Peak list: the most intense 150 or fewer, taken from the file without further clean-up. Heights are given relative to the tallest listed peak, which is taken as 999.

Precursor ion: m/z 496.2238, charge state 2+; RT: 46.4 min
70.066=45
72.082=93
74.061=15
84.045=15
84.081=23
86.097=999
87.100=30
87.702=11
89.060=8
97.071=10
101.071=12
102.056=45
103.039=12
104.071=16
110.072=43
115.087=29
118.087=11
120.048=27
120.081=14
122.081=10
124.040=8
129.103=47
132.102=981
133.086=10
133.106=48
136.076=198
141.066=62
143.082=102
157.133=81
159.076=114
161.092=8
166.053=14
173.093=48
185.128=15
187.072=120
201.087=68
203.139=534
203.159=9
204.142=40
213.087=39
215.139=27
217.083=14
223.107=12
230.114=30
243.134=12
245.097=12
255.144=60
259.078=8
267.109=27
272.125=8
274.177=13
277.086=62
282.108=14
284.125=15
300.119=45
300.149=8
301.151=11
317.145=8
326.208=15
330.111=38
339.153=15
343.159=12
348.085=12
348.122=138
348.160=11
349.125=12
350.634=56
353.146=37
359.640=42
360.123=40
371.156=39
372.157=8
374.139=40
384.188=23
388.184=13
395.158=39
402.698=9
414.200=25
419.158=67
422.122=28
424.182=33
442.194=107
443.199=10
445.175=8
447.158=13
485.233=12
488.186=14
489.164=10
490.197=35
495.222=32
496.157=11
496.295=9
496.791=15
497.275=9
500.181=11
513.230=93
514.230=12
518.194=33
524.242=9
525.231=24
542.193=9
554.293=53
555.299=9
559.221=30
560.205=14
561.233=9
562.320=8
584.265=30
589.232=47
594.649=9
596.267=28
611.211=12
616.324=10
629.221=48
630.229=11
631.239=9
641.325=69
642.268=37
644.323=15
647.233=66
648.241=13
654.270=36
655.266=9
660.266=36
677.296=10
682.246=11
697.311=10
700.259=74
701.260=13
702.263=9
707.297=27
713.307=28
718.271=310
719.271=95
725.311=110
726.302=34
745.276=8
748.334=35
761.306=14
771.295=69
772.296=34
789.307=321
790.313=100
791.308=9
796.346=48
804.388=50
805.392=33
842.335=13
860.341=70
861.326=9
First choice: AEM(ox)PDSAAAL
Estimated confidence: 99%
Modified residues: oxidation on M3 | Share of listed intensity explained: 70% | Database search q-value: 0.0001 | From protein: Gasdermin-E (GSDME, O60443) | Taxon: Homo sapiens | Neutral mass: 990.433 Da | Residues the ladder does not order: A1-E2
Peak identities: 86.097 Imm-L/I, 132.102 y1, 203.139 y2, 789.307 b8, 718.271 b7, 348.122 b3, 159.076 internal SA, 725.311 b8-CH4SO, 442.194 internal PDSAA, 143.082 internal AA, 790.313 b8 isotope, 719.271 b7 isotope, 513.230 internal PDSAAA, 700.259 b7-H2O, 860.341 b9, 771.295 b8-H2O, 201.087 b2, 647.233 b6, 277.086 internal EM(ox), 141.066 internal SA-H2O, 796.346 b9-CH4SO, 173.093 a2, 629.221 b6-H2O, 133.106 y1 isotope, 300.119 internal PDS, 70.066 Imm-P, 102.056 Imm-E, 374.139 internal EM(ox)P, 360.123 internal M(ox)PD, 204.142 y2 isotope, 371.156 internal PDSA, 213.087 internal PD, 330.111 b3-H2O, 654.270 b7-CH4SO, 772.296 b8-H2O isotope, 87.100 Imm-L/I isotope, 230.114 internal SAA, 115.087 internal AA-CO, 644.323 y7, 84.045 Imm-E-H2O, 185.128 y2-H2O, 284.125 b3-CH4SO, 282.108 internal PDS-H2O, 560.205 b5, 701.260 b7-H2O isotope, 648.241 b6 isotope, 842.335 b9-H2O, 447.158 internal M(ox)PDS, 274.177 y3, 349.125 b3 isotope, 245.097 internal M(ox)P, 514.230 internal PDSAAA isotope, 301.151 internal SAAA, 630.229 b6-H2O isotope, 489.164 internal EM(ox)PD, 443.199 internal PDSAA isotope, 702.263 b7-H2O 2nd isotope, 542.193 b5-H2O, 372.157 internal PDSA isotope, 445.175 b4

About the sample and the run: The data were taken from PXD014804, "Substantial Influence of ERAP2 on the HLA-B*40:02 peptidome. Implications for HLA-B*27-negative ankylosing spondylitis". Sample source (organism): Homo sapiens. Conditions of this sample: strain: HMy2.C1R transfected with HLA-B*40:02; material: B lymphoblastoid cells; extract: HLA class I-bound peptides (W6/32 immunoaffinity, acid elution). Prep note: protease digestion skipped. MS instrument: Q Exactive | fragmentation: HCD.